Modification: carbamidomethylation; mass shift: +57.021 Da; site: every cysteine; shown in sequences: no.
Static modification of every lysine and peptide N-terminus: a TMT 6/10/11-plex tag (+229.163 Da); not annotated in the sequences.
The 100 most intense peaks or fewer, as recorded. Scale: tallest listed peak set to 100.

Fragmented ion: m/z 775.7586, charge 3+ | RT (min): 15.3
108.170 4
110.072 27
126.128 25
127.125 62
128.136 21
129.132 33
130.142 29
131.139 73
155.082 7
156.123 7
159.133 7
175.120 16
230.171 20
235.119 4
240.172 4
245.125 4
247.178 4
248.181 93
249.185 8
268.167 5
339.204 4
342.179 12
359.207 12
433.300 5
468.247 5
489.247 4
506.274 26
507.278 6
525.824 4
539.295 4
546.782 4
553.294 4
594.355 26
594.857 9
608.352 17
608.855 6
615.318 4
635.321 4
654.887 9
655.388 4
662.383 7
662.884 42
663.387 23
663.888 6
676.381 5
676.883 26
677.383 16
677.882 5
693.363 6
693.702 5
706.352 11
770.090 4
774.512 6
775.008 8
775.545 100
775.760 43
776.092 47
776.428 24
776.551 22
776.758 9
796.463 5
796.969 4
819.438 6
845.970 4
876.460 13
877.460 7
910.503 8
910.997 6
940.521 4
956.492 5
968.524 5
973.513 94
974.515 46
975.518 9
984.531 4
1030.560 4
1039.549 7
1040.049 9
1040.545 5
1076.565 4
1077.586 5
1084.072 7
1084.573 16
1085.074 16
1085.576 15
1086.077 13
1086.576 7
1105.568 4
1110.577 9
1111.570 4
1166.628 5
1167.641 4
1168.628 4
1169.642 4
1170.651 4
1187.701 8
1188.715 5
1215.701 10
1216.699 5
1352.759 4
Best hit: TKESSSHHPGIAEFPSR
Assignment confidence: fairly high, 90%
Modifications: only the fixed ones | Share of listed intensity explained: 50% | Bonds covered: 9 of 16 | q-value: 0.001 | Protein's organism: Homo sapiens | Observed mass: 2324.254 Da | Order not shown by the fragments: T1-H7, P15-S16
Interpreted peaks:
  973.513 y9
  131.139 tag reporter
  127.125 tag reporter
  974.515 y9 M+1
  129.132 tag reporter
  130.142 tag reporter
  110.072 imm H
  676.883 b8^2
  506.274 y4
  126.128 tag reporter
  128.136 tag reporter
  230.171 intact tag
  608.352 b7^2
  677.383 b8^2 M+1
  175.120 y1
  876.460 y8
  359.207 y3
  342.179 y3-17
  706.352 y6
  1215.701 b7
  975.518 y9 M+2
  1110.577 y10
  910.503 b13^2
  155.082 internal PG
  877.460 y8 M+1
  507.278 y4 M+1
  608.855 b7^2 M+1
  819.438 y7
  910.997 b13^2 M+1
  956.492 y9-17
  468.247 internal PGIAE
  1216.699 b7 M+1
  268.167 internal PGI
  677.882 b8^2 M+2
  339.204 internal PGIA
  635.321 y5
  235.119 internal HP
  546.782 y10-18^2
  245.125 y2-17
  615.318 y11-18^2
  1352.759 b8
  489.247 y4-17
  770.090 precursor-17^3
  845.970 b12^2

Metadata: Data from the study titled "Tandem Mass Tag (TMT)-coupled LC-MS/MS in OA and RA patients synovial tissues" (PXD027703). Derived from Homo sapiens. The sample: run type: fraction series; material: synovial tissue; mixed groups: rheumatoid arthritis pools and osteoarthritis pools; extract: high pH reversed-phase peptide fraction. The proteins were cleaved with trypsin. The instrument was Q Exactive, and the fragmentation method was HCD.